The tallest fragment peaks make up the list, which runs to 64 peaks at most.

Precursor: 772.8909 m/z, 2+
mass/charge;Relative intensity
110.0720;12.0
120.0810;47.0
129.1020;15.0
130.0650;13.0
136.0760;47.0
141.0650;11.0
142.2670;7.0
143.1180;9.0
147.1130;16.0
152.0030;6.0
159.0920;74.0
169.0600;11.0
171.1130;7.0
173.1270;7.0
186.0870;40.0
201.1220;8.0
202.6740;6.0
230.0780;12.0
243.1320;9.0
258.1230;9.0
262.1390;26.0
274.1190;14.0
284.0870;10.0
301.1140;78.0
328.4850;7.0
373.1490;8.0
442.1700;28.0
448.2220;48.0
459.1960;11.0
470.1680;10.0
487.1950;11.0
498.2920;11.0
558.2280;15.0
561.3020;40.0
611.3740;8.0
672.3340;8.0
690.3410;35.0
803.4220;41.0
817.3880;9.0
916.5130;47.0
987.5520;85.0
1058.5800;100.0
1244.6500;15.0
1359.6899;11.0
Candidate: ANDWAALLELWDK
Match confidence: almost certain
Mods: none
Monoisotopic mass: 1543.7671 Da
Share of listed intensity explained: 75%
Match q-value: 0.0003
Protein: Spectrin alpha chain, erythrocytic 1 (Spta1, P08032)
Protein positions: 453-465
Species: Mus musculus
Specificity: one end was not made by the enzyme
Fragment assignments: y1 +K = 147.1130, y2 +D = 262.1390, y3 +W = 448.2220, y4 +L = 561.3020, y5 +E = 690.3410, y6 +L = 803.4220, y7 +L = 916.5130, y8 +A = 987.5520, y9 +A = 1058.5800, y10 +W = 1244.6500, y11 +D = 1359.6899, b2 +AN = 186.0870, b3 +D = 301.1140, b4 +W = 487.1950, b5 +A = 558.2280, y1-H2O = 129.1020, y5-H2O = 672.3340, b2-NH3 = 169.0600, b3-NH3 = 284.0870, b4-NH3 = 470.1680, a4 = 459.1960, internal-ND = 230.0780, internal-LE = 243.1320, internal-WA = 258.1230, internal-DWA = 373.1490, W immonium = 159.0920

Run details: The sample was taken from Mus musculus. Conditions of this sample: material: brain. Digestion protease: trypsin. Tandem mass spectra were obtained on Q Exactive.